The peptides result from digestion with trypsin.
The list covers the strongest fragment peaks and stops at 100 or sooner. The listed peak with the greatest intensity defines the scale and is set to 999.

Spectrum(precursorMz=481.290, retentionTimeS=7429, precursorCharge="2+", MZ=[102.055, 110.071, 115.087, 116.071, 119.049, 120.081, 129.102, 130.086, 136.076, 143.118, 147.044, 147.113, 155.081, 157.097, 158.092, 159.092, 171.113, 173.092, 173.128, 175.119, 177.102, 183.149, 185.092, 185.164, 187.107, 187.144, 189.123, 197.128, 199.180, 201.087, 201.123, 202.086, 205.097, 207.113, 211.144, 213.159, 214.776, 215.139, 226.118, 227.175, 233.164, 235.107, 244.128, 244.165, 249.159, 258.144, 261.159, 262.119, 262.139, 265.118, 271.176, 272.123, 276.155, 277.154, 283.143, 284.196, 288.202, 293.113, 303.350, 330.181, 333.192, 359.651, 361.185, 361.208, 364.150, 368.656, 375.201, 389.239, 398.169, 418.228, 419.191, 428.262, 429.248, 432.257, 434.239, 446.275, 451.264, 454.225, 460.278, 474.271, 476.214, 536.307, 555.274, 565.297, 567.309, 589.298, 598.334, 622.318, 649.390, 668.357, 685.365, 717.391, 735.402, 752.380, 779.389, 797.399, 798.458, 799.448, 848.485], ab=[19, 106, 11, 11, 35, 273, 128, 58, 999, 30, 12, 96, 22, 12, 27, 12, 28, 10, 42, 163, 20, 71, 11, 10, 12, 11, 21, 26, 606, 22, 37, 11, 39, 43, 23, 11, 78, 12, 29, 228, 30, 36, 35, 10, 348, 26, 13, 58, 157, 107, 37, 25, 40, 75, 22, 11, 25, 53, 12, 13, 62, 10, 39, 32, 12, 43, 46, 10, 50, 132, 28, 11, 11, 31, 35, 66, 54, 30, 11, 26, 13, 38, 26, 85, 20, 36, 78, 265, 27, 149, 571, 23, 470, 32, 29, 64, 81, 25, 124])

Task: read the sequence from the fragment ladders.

The precursor's neutral mass is 960.565 Da, given m/z 481.290 and charge 2+.

Beginning at water plus a proton (19.018), read the y ions from the C-terminus:
y1 147.113: +128.095 = K
y2 262.139: +115.026 = D
y3 361.208: +99.069 = V
y4 418.228: +57.020 = G
y5 565.297: +147.069 = F
y6 622.318: +57.021 = G
y7 735.402: +113.084 = L/I
y8 848.485: +113.083 = L/I
Difference between MH+ and the last y ion: 113.09 = L/I

matched_peptide = ILLGFGVDK; calculated_mass = 960.564 Da. Caveat: nothing in these steps tells L from I.

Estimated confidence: near certain
What each peak is: 199.180 is a2 | 735.402 is y7 | 120.081 is imm F | 622.318 is y6 | 227.175 is b2 | 262.139 is y2 | 418.228 is y4 | 129.102 is y1-H2O | 848.485 is y8 | 147.113 is y1 | 565.297 is y5 | 130.086 is y1-NH3 | 262.119 is GFG internal | 375.201 is LGFG internal | 361.185 is GFGV internal | 244.128 is y2-H2O | 361.208 is y3 | 419.191 is FGVD internal | 272.123 is GVD internal | 717.391 is y7-H2O | 284.196 is LLG internal